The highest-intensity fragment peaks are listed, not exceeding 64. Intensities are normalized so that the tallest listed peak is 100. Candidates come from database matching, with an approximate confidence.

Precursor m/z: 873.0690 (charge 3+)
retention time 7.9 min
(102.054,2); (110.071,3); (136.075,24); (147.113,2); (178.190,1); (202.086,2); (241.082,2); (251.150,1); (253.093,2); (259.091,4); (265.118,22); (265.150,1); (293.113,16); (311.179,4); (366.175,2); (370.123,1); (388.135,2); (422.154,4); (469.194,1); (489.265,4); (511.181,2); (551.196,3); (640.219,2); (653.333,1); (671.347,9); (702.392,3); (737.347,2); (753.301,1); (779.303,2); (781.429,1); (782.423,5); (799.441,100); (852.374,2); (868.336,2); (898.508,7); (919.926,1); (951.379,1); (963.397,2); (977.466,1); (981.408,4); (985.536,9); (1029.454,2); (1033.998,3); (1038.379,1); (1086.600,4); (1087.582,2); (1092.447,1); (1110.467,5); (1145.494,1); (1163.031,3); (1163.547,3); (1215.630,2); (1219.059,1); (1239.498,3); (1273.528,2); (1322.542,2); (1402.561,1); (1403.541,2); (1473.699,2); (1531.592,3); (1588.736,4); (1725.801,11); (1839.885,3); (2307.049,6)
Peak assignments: 102.054 immonium E, 110.071 immonium H, 136.075 immonium Y, 147.113 y1, 241.082 int EE-H2O, 251.150 int LH, 253.093 int HD, 259.091 int EE, 265.118 a2, 293.113 b2, 311.179 int PGR, 366.175 int DLH, 370.123 int EEE-H2O, 388.135 int EEE, 422.154 b3, 489.265 y5, 551.196 b4, 702.392 y7, 779.303 b6, 781.429 y8-H2O, 782.423 y8-NH3, 799.441 y8, 898.508 y9, 977.466 y18^2, 985.536 y10, 1029.454 b8, 1033.998 y19^2, 1086.600 y11, 1163.031 y21^2, 1215.630 y12, 1219.059 y22-NH3^2, 1273.528 b10, 1402.561 b11, 1473.699 y14, 1531.592 b12, 1588.736 y15, 1725.801 y16, 2307.049 y21-H2O
Interpretation: YEEELDLHDEEETSVPGRPGSTK (0.99)
PTMs: none
Formula: C110H169N29O45
Calculated monoisotopic mass: 2616.1827 Da
Matched intensity: 82%
Bonds covered: 17 of 22
Measured neutral mass: 2616.185 Da

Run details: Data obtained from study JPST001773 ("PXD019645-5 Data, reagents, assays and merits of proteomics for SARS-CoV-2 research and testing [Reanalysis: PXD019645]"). Digestion was done with trypsin. Mass spectrometer used: Orbitrap Fusion Lumos.